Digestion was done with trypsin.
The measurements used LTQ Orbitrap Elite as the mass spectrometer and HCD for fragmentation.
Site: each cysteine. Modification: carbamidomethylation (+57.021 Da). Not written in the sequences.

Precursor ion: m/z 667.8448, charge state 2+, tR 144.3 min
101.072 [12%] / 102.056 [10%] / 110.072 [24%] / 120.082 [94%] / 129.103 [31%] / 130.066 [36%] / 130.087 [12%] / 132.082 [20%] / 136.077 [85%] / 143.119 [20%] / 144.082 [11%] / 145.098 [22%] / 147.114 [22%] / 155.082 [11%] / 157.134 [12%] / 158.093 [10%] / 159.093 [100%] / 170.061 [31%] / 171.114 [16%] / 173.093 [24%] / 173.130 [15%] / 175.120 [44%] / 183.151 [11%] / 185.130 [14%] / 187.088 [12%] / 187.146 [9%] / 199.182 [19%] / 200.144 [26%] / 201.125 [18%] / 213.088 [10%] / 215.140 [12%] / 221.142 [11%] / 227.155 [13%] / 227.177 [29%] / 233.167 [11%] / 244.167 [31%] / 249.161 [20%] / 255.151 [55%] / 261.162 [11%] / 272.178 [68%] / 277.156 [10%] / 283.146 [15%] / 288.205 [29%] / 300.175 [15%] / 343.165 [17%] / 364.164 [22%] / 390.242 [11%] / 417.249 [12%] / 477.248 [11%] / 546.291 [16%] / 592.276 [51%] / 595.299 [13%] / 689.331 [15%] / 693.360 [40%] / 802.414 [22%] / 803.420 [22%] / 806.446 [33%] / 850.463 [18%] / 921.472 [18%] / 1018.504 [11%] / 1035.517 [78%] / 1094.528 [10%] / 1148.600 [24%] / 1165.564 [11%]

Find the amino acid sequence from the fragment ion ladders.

The precursor, m/z 667.8448 with charge state 2+, has neutral mass 1333.675 Da.

Stepping through the y ions from the C-terminus, beginning from water plus a proton (19.018):
y1 175.120: +156.102 = R
y2 288.205: +113.085 = L/I
y3 417.249: +129.044 = E
y4 546.291: +129.042 = E
y5 693.360: +147.069 = F
y6 806.446: +113.086 = L/I
y7 921.472: +115.026 = D
y8 1035.517: +114.045 = N
y9 1148.600: +113.083 = L/I
Between the last y ion and the whole peptide (MH+): 186.08 = W

Match: WLNDLFEEIR, calculated mass 1333.667 Da. Note that the steps do not separate L from I.

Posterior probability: 99%
Peak annotations:
175.120: y1+
288.205: y2+
417.249: y3+
546.291: y4+
693.360: y5+
806.446: y6+
921.472: y7+
1035.517: y8+
1148.600: y9+
300.175: b2+
158.093: y1-NH3+
272.178: a2+
343.165: int LND
102.056: imm(E)
120.082: imm(F)
159.093: imm(W)